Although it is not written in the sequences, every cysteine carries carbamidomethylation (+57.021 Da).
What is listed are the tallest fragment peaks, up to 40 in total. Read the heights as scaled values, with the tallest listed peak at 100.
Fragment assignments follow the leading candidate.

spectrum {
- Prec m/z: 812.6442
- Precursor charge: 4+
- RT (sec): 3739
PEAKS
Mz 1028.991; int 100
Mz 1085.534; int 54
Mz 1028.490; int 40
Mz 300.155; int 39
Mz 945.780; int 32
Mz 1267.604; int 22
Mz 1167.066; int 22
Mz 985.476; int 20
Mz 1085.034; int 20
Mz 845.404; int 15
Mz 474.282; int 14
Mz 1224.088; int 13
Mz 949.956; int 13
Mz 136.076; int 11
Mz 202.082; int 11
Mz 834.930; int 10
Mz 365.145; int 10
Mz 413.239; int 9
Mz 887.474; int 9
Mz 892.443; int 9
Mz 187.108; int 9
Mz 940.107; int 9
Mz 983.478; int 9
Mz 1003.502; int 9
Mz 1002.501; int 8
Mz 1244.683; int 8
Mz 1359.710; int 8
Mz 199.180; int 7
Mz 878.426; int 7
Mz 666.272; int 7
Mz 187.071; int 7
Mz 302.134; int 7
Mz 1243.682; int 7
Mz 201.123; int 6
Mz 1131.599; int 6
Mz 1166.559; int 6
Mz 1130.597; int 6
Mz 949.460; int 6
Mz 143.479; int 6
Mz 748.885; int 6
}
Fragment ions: Imm-Y 136.076, b2 187.071, VS internal 187.108, LS internal 201.123, SN internal 202.082, b3 300.155, b4 413.239, y3 474.282, y12++ 748.885, y14++ 834.930, y22+++ 845.404, y23+++ 878.426, y15++ 892.443, y25+++ 945.780, y16++ 949.956, y26+++ 983.478, y17++ 985.476, y8 1003.502, y18++ 1028.991, y19++ 1085.534, y9 1131.599, y20++ 1167.066, y21++ 1224.088, y10 1244.683, y22++ 1267.604, y11 1359.710
Possible identities:
  ADLLSDVSNYISADDTAHDLKDAN[Deamidated]IDWLR	about even
Measured neutral mass: 3246.548 Da

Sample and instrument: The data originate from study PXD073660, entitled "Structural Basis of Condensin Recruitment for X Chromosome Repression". The sample was sourced from Caenorhabditis elegans. Conditions of this sample: treatment: BS3 cross-linking; dose: 0.5 mM BS3; extract: in-gel trypsin digest of cross-linked bands. The protein sample was treated with trypsin for digestion. MS used: Orbitrap Ascend.